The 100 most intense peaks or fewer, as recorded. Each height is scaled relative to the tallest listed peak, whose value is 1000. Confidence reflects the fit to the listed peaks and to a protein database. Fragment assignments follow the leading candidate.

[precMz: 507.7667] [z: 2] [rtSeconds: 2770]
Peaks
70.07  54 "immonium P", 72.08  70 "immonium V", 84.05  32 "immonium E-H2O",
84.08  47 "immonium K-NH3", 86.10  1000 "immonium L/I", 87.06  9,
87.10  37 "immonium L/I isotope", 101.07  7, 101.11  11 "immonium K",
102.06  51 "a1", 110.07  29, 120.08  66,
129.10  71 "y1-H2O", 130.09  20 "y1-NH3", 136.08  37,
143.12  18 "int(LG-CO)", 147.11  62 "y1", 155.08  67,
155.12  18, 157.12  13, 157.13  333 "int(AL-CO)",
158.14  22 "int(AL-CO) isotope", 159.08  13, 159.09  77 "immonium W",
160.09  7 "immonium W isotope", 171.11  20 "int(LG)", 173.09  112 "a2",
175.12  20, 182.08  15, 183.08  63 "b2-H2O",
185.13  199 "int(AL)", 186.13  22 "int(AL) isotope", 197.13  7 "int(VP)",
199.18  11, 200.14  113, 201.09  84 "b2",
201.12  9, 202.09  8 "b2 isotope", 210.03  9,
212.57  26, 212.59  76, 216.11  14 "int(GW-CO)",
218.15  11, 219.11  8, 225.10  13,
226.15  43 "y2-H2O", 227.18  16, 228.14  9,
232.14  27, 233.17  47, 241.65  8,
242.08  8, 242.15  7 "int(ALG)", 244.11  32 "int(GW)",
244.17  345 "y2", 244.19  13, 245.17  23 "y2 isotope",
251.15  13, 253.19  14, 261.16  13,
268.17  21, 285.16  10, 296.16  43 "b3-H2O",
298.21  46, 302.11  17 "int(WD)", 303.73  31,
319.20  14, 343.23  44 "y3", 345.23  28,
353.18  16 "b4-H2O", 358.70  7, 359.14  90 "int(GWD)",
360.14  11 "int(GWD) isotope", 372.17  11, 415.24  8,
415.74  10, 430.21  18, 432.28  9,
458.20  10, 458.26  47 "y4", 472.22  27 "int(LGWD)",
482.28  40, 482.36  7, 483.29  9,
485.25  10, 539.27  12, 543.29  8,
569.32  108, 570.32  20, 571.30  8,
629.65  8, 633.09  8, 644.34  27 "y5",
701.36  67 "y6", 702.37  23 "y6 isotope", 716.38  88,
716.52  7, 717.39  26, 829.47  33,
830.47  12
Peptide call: EALGWDVPK [0.99]
Chemical formula: C47H71N11O14; Monoisotopic mass: 1013.5182 Da; Intensity explained: 71%; Protein: Glutamate--tRNA ligase (gltX, A0ABM9N0E0)

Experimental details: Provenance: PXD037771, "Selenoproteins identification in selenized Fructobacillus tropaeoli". The sample comes from Fructobacillus tropaeoli. Recorded for this sample: strain: CRL 2034; material: cell-free extract; medium: MRSf; time: 24 h growth; extract: size-exclusion chromatography selenium peak fraction, trypsin digest. Peptides were produced with trypsin as the protease. For these measurements the instrument was Q Exactive HF and fragmentation was done by HCD.